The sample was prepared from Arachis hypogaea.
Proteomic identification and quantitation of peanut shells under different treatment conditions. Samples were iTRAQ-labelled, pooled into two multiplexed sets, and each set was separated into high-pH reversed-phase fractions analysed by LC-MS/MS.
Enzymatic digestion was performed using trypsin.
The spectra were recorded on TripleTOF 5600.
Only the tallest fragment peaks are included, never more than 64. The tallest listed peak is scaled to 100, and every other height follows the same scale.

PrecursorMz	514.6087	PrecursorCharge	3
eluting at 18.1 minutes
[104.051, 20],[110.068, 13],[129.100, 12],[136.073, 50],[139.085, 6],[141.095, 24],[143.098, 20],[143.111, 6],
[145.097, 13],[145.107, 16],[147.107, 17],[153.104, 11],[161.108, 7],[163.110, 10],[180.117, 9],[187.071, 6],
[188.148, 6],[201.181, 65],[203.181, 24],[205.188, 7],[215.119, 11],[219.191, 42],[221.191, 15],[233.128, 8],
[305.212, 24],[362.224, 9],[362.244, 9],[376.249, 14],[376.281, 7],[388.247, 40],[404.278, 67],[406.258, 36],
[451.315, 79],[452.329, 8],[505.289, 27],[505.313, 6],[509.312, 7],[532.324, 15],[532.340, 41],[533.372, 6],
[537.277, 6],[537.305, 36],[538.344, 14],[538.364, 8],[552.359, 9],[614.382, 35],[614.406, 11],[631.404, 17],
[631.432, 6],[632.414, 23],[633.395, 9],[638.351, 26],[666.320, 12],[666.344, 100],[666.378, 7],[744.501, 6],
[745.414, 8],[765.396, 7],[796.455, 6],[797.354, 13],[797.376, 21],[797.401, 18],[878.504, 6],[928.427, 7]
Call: [iTRAQ8plex]-TMEMMYK[iTRAQ8plex] [confident]
Modified residues: an iTRAQ 8-plex tag on the N-terminus and an iTRAQ 8-plex tag on K7 | Backbone bonds with an ion: 6 of 6
Fragment ions: imm M at 104.051; imm Y at 136.073; whole tag at 305.212; b1 at 406.258; y1 at 451.315; a2 at 509.312; b2 at 537.305; y2 at 614.382; a3 at 638.351; b3 at 666.344; y3 at 745.414; b4 at 797.376; b5 at 928.427